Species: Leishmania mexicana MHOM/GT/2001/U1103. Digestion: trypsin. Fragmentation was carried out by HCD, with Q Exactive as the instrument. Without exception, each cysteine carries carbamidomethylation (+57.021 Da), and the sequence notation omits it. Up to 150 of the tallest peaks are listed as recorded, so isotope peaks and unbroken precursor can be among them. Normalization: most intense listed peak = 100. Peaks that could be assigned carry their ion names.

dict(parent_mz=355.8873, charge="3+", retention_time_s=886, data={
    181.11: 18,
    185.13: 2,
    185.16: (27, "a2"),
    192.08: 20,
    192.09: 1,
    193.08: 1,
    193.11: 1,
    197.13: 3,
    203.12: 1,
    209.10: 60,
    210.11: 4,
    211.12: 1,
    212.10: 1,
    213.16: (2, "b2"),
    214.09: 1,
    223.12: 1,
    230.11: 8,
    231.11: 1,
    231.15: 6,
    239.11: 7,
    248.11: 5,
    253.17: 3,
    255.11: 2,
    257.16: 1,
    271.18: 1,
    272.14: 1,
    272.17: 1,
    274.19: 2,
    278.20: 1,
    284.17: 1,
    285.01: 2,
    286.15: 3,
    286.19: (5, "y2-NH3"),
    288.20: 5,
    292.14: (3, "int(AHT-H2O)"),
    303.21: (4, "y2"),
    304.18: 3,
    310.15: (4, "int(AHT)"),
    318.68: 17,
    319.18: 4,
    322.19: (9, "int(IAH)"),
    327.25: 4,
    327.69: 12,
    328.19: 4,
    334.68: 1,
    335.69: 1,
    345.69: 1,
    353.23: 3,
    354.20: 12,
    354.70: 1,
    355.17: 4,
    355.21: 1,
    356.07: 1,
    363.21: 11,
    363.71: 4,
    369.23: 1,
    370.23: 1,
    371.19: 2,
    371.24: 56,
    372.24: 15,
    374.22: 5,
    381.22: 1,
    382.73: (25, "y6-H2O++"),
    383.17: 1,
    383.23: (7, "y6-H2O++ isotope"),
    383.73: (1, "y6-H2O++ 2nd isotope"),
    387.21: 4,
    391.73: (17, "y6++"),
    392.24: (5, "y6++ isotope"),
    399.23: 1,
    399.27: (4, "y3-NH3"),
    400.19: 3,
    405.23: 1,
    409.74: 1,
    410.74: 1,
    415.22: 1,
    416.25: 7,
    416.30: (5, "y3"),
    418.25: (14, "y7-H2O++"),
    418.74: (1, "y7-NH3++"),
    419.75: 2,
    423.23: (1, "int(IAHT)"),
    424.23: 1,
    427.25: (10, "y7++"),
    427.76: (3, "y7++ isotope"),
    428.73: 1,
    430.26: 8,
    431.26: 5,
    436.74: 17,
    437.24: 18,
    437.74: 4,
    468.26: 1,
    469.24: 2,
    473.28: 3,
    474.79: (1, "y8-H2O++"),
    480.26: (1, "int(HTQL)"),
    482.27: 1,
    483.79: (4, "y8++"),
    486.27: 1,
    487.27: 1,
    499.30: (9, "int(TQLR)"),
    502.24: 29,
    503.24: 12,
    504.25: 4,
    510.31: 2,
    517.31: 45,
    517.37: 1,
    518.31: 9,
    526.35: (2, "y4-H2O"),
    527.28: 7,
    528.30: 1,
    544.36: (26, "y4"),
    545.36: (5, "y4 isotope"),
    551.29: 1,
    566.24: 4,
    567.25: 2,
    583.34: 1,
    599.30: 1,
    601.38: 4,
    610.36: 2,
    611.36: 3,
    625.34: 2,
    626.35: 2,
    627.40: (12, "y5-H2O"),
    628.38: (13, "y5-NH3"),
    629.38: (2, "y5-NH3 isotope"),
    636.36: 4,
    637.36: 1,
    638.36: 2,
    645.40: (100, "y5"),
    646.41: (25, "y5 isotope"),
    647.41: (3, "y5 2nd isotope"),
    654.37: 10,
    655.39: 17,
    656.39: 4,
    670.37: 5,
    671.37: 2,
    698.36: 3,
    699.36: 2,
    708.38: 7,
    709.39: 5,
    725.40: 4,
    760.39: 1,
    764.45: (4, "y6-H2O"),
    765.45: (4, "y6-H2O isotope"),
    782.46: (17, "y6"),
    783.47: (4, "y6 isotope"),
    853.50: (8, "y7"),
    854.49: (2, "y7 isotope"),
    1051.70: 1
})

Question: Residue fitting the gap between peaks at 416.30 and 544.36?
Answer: The gap comes to 128.06. The residue that fits is glutamine (Q), residue mass 128.06.

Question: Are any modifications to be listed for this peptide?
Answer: Modifications to report: none.

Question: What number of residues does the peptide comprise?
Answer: It has 9 residues.

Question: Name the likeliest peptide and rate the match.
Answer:
1) VIAHTQLRK	highly likely

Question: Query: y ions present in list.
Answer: y2, y3, y4, y5, y6, y7 and y8.